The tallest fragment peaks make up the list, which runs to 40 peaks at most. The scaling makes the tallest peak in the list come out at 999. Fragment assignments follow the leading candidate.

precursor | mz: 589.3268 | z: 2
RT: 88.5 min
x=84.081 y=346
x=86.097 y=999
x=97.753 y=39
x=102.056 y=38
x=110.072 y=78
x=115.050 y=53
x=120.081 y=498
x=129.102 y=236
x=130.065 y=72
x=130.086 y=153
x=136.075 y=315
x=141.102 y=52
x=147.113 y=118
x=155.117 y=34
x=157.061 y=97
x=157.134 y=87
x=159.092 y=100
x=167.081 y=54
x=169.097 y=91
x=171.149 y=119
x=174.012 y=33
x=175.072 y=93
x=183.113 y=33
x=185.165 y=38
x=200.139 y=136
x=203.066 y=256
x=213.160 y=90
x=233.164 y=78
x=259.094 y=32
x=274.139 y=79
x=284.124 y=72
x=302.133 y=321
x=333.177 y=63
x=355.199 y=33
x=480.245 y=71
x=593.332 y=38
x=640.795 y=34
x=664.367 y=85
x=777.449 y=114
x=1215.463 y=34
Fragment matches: K-NH3 immonium 84.081, L/I immonium 86.097, E immonium 102.056, F immonium 120.081, y1-H2O 129.102, y1-NH3 130.086, y1 147.113, a2 175.072, internal VI-CO 185.165, b2 203.066, internal VI 213.160, a3 274.139, b3-H2O 284.124, b3 302.133, y3 333.177, y4 480.245, y5 593.332, y6 664.367, y7 777.449
Peptide call: SDVVIALFGEK, secure
PTMs: none
Elemental formula: C54H88N12O17
Calculated monoisotopic mass: 1176.6390 Da
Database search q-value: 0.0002
Protein match: YtoQ family protein (BG04_4588, A0A0B6ALD4)
Observed mass: 1176.639 Da
Residues the ladder does not order: S1-D2, G9-E10

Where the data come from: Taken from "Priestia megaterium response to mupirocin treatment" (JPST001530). organism=Priestia megaterium NBRC 15308 = ATCC 14581. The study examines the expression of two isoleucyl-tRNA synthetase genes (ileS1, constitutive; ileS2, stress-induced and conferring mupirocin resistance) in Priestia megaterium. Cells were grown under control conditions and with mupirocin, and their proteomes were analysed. The sample: strain: NBRC 15308 (ATCC 14581). Digested with trypsin. Analysis was carried out on Q Exactive.